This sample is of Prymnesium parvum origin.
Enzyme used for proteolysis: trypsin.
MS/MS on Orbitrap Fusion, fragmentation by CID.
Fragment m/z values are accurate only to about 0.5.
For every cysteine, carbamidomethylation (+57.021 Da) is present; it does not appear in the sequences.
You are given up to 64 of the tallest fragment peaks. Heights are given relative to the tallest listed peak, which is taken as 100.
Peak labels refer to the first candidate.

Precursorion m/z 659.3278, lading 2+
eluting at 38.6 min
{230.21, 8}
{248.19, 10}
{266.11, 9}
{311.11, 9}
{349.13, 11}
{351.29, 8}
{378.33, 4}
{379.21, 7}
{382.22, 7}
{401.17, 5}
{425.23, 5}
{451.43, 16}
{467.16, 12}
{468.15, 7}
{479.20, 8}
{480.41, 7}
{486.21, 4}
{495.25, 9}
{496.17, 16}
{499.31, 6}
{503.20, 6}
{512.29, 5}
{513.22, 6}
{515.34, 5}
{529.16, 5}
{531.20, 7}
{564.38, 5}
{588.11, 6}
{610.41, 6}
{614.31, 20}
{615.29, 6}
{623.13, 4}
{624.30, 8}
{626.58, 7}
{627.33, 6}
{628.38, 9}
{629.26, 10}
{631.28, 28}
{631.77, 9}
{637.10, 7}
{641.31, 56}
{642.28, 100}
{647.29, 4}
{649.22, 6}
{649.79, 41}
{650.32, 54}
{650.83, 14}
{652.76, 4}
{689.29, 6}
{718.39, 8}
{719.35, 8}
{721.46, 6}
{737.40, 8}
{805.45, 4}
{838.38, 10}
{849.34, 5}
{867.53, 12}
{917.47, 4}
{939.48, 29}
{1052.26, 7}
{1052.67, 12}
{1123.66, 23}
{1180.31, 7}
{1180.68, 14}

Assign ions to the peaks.
b(3)-H2O = 248.19, b(3) = 266.11, a(4) = 351.29, b(4) = 379.21, y(3) = 451.43, a(7) = 610.41, parent-H2O++ = 650.32, y(6) = 737.40, y(7) = 838.38, b(9)-H2O = 849.34, b(9) = 867.53, y(8) = 939.48, y(9) = 1052.67, y(10) = 1123.66, y(11) = 1180.68

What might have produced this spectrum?
HGALTTGNDLYR
Estimated probability: 99%

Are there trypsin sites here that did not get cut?
No missed cleavages.